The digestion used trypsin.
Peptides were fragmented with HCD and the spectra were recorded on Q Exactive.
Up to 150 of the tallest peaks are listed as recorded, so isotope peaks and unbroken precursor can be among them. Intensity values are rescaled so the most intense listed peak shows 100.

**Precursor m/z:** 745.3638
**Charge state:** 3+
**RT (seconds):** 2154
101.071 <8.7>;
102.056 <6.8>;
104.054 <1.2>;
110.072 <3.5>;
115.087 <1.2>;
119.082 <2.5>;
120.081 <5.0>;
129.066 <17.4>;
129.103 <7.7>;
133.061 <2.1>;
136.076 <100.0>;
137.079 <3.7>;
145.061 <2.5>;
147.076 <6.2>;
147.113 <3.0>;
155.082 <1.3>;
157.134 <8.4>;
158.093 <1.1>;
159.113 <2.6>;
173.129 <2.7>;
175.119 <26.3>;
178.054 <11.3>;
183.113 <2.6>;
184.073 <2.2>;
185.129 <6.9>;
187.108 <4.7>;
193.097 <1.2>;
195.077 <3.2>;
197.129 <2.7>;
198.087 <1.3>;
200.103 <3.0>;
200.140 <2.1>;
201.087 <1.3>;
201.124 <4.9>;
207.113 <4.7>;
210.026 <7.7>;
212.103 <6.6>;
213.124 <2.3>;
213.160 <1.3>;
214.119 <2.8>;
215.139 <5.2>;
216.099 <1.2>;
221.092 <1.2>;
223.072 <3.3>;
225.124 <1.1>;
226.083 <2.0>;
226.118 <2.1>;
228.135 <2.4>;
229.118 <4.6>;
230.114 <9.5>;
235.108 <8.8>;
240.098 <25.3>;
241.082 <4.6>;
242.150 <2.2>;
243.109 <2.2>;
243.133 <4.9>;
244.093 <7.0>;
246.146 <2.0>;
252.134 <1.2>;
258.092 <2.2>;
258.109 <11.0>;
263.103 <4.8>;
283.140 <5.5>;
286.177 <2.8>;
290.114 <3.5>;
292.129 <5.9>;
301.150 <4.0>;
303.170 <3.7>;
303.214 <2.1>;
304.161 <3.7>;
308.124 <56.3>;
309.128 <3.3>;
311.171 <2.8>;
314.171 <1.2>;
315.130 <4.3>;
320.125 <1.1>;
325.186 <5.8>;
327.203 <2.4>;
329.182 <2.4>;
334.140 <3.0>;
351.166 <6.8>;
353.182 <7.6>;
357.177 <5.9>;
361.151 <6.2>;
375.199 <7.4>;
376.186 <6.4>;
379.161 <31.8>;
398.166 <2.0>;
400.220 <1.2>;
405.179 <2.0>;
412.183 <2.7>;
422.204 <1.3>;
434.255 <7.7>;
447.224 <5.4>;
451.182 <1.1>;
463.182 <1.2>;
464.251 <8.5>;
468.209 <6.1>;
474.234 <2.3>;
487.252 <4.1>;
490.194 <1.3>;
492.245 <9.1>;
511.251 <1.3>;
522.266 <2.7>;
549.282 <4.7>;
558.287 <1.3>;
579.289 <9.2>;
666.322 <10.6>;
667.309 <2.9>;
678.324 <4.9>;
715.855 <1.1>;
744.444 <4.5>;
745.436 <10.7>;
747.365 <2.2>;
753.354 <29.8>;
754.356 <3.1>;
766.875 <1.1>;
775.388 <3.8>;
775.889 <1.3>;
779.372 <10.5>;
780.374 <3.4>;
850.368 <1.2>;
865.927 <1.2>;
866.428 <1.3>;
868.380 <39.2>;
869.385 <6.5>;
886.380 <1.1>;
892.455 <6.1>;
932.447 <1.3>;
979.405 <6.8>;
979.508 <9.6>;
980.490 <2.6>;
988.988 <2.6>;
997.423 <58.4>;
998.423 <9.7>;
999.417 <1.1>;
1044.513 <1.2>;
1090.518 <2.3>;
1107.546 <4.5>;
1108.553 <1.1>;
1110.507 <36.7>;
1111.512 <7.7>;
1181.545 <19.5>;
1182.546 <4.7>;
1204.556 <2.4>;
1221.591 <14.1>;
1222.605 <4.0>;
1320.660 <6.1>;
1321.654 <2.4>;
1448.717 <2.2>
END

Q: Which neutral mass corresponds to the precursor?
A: Taking the proton mass 1.00728 off the m/z and then multiplying by 3 gives 2233.070 Da.

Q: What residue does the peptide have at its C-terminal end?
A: Arginine [R].

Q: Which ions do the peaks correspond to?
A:
175.119: y1 +R
303.214: y2 +K
434.255: y3 +M
549.282: y4 +D
678.324: y5 +E
779.372: y6 +T
892.455: y7 +L
1107.546: y9 +QS
1221.591: y10 +N
1320.660: y11 +V
1448.717: y12 +Q
775.388: y13^2 +T
932.447: y16^2 +DQA
988.988: y17^2 +L
258.109: b2 +EQ
158.093: y1-NH3
1090.518: y9-NH3
1204.556: y10-NH3
715.855: y12-H2O^2
766.875: y13-NH3^2
865.927: y15-H2O^2
1044.513: y18-NH3^2
240.098: b2-H2O
241.082: b2-NH3
353.182: b3-H2O
468.209: b4-H2O
667.309: b6-H2O
1110.507: b10-NH3
102.056: a1
230.114: a2
283.140: int. QAT-H2O
301.150: int. QAT
311.171: int. TQV-H2O
315.130: int. DQA
329.182: int. TQV
357.177: int. QLD
400.220: int. ATQV
101.071: imm Q
104.054: imm M
775.889: y13^2 iso1
780.374: y6 iso1
866.428: y15-H2O^2 iso1
1108.553: y9 iso1
1111.512: b10-NH3 iso1
1321.654: y11 iso1

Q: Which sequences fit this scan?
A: EQLDQATQVNQSLTEDMKR (very strong, 99%)
Likely interfering peptide: SGYALEDSSGFAER, 2+, precursor 744.84. Ions: b2 145.061, y2 304.161, b3 308.124, y3 375.199, b4 379.161, b5 492.245, y4 522.266, y5 579.289, y6 666.322, y7 753.354, y8 868.380, y9 997.423, y11 1181.545